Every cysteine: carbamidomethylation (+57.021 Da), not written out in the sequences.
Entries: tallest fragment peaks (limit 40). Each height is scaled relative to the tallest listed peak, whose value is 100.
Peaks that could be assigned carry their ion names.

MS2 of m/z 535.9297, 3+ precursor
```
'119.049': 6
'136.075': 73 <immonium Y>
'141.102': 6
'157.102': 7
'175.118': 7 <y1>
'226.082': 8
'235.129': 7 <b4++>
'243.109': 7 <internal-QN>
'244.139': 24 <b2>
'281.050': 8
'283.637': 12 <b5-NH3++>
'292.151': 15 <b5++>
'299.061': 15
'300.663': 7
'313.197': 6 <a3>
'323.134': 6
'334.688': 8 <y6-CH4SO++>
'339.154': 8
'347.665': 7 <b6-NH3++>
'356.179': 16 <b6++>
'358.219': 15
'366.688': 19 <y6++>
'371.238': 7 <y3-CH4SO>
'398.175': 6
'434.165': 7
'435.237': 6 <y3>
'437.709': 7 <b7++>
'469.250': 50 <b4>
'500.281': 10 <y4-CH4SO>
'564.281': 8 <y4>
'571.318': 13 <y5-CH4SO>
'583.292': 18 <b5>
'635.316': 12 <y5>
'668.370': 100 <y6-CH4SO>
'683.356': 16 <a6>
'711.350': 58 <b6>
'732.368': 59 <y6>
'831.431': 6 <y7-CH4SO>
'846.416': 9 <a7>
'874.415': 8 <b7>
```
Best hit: RSPQNQYPAELM[Oxidation]R, probability 0.99
Modified residues: oxidation on M12 | Precursor mass error: -3.5 ppm | Cleavages seen: 9 of 12 | Organism: Homo sapiens | Order not shown by the fragments: R1-S2, P3-Q4, L11-M12

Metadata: The sample under study is from Homo sapiens. Peptides were fragmented with HCD.